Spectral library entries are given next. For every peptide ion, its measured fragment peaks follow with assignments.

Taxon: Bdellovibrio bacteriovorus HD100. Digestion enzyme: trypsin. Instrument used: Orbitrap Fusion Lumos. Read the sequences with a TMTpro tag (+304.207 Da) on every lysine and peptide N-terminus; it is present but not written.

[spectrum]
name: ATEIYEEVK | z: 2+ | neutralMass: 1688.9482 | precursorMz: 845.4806
226.811|6
226.827|20
230.170|33
231.097|3 [internal-TE]
232.176|8
289.162|5
305.214|28 [tag ion]
323.224|3
348.256|13 [a1]
375.247|3
376.251|62 [b1]
388.288|8
422.154|5 [internal-YEE]
433.273|3
451.320|93 [y1]
477.299|28 [b2]
535.236|3 [internal-EIYE]
550.387|48 [y2]
555.356|3
578.347|12 [a3]
588.330|6 [b3-H2O]
606.341|100 [b3]
661.418|6 [y3-H2O]
679.430|44 [y3]
691.430|19 [a4]
693.373|3
701.415|4 [b4-H2O]
719.425|93 [b4]
746.478|3
790.463|6 [y4-H2O]
808.472|45 [y4]
823.464|4
836.475|20 [parent-H2O²⁺]
854.493|6 [a5]
882.488|49 [b5]
971.534|61 [y5]
983.541|3 [a6]
1011.530|50 [b6]
1081.522|3
1084.621|29 [y6]
1112.579|11 [a7]
1122.563|5 [b7-H2O]
1140.572|84 [b7]
1154.573|3
1195.642|3 [y7-H2O]
1211.644|6 [a8]
1213.660|14 [y7]
1239.639|50 [b8]
1257.658|6
1296.671|3
1299.638|3
1304.659|3
1314.706|25 [y8]
1367.692|4
1379.721|3
1385.752|13
1442.781|4
1457.781|6
1458.788|6
1460.789|12
1514.820|8
1528.819|67
1530.817|64
1532.831|70
How sure: high

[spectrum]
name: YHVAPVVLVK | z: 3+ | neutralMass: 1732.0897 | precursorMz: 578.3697
169.133|27 [internal-PV-CO]
197.128|34 [internal-PV]
213.160|4 [internal-VL]
226.813|8
226.830|8
230.169|8
233.181|4
268.165|9 [internal-VAP]
268.201|4
289.174|20
296.196|25 [internal-PVV]
302.671|6
303.171|98 [b2²⁺]
305.213|11 [tag ion]
338.708|9
352.706|49 [b3²⁺]
388.224|81 [b4²⁺]
392.246|9
409.281|8 [internal-PVVL]
418.298|6
436.750|20 [b5²⁺]
440.282|8 [a1]
451.319|83 [y1]
468.277|52 [b1]
472.287|16
486.284|33 [b6²⁺]
500.317|5
521.820|9
535.819|10 [b7²⁺]
546.320|4
550.387|77 [y2]
604.335|4
605.335|100 [b2]
614.370|6
622.382|2
663.471|58 [y3]
676.409|13 [a3]
678.893|4
704.404|49 [b3]
710.420|6
738.396|6
747.450|5 [a4]
762.539|38 [y4]
775.440|59 [b4]
786.951|3
823.503|4
851.481|2
861.607|7 [y5]
880.529|4
923.513|5
926.519|5
958.659|13 [y6]
977.524|8
983.544|5
993.551|7
994.549|67
998.557|24
1000.568|46
1022.549|6
1026.553|2
1028.559|3
1029.566|4
1029.699|2 [y7]
1155.973|2
How sure: high